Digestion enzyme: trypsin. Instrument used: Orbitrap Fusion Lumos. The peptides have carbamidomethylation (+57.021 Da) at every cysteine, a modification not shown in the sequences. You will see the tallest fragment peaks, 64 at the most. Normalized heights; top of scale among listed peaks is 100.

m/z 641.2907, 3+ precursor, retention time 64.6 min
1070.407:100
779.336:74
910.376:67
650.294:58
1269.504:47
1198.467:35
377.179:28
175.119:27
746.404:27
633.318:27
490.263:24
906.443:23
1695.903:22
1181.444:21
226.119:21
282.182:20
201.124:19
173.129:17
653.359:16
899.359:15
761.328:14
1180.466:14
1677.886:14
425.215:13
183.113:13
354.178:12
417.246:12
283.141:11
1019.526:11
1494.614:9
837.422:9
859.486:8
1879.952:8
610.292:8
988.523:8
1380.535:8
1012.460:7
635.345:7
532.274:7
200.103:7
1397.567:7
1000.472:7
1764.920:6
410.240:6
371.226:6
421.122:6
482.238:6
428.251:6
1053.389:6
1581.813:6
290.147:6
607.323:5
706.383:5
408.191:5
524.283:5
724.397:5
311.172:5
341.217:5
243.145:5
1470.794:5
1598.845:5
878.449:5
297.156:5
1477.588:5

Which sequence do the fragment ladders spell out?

The precursor ion at m/z 641.2907 carries charge 3+, so its neutral mass is 1920.850 Da.

Series: y; read from: C-terminus; start: water plus a proton (19.018):
y1 175.119: +156.101 = R
y2 290.147: +115.028 = D
y3 377.179: +87.032 = S
y4 490.263: +113.084 = L/I
y5 650.294: +160.031 = C(+57.02)
y6 779.336: +129.042 = E
y7 910.376: +131.040 = M
y8 1070.407: +160.031 = C(+57.02)
y9 1198.467: +128.060 = Q
y10 1269.504: +71.037 = A
y11 1397.567: +128.063 = Q
y12 1494.614: +97.047 = P
What is left from the last y ion to MH+: 427.24 = an unassigned stretch

Reading the b ions from the N-terminus, with a proton (1.007) as the start:
b2 201.124: +200.117 = tentatively L/I + S, or T + V, order unknown
b4 371.226: +170.102 = tentatively A + V, or G + L/I, order unknown
b5 428.251: +57.025 = G
b7 653.359: +225.108 = tentatively P + Q, order unknown
b8 724.397: +71.038 = A

Sequence with mass gaps: <200.117><170.102>GPQAQCMECLSDR. Mass does not tell L from I, so L stands for either.

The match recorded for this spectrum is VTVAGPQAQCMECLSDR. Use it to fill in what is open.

200.117 = VT (calculated 200.116)
170.102 = VA (calculated 170.106)
Total: 1920.849 Da calculated, 1920.850 Da from the precursor.

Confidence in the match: 0.99
Assignments:
  173.129 a2
  175.119 y1
  183.113 b2-H2O
  200.103 internal QA
  201.124 b2
  226.119 internal PQ
  282.182 b3-H2O
  283.141 internal GPQ
  290.147 y2
  297.156 internal PQA
  354.178 internal AGPQ
  371.226 b4
  377.179 y3
  410.240 b5-H2O
  421.122 internal CME
  425.215 internal PQAQ
  428.251 b5
  490.263 y4
  650.294 y5
  653.359 b7
  706.383 b8-H2O
  724.397 b8
  761.328 y6-H2O
  779.336 y6
  910.376 y7
  1053.389 y8-NH3
  1070.407 y8
  1180.466 y9-H2O
  1181.444 y9-NH3
  1198.467 y9
  1269.504 y10
  1380.535 y11-NH3
  1397.567 y11
  1477.588 y12-NH3
  1494.614 y12